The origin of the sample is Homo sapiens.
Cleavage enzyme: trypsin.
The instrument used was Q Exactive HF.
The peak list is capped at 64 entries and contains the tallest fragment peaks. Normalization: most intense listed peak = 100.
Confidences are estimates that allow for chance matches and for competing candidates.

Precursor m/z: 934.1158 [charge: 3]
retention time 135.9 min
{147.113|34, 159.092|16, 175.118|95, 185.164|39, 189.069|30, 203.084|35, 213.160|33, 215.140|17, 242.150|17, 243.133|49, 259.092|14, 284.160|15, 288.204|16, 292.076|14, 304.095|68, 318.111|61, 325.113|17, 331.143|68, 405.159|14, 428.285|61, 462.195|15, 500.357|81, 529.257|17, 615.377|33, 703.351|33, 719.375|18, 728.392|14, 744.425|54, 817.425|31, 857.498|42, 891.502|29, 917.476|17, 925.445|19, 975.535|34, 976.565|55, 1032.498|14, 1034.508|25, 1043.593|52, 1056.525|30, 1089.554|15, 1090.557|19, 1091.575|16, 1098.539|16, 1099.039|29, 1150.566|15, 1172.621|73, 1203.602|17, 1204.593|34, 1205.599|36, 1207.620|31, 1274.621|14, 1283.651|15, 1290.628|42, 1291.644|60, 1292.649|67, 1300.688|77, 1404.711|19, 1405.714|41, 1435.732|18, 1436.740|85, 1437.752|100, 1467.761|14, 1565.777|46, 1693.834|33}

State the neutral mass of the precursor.
With 1.00728 as the proton mass, (m/z − 1.00728) × 3 = 2799.326 Da.

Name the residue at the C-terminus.
Residue: arginine (R).

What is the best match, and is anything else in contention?
MGDSTLEEMIQQHQEWLEDLVIR
How sure: firm

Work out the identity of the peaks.
1437.752 -> y11+, 175.118 -> y1+, 500.357 -> y4+, 1300.688 -> y10+, 1172.621 -> y9+, 304.095 -> b3+, 744.425 -> y6+, 1043.593 -> y8+, 243.133 -> LE internal, 1565.777 -> y12+, 857.498 -> y7+, 185.164 -> LV-CO internal, 1205.599 -> y19++, 213.160 -> LV internal, 615.377 -> y5+, 1693.834 -> y13+, 189.069 -> b2+, 1099.039 -> y17++ 13C, 719.375 -> y11++, 242.150 -> IQ internal, 215.140 -> TL internal, 1098.539 -> y17++, 288.204 -> y2+, 159.092 -> W immonium, 1089.554 -> y17-H2O++, 1283.651 -> y10-NH3+, 259.092 -> EE internal

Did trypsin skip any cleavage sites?
Zero.

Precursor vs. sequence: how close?
A theoretical m/z of 934.1142 puts the error at +1.7 ppm.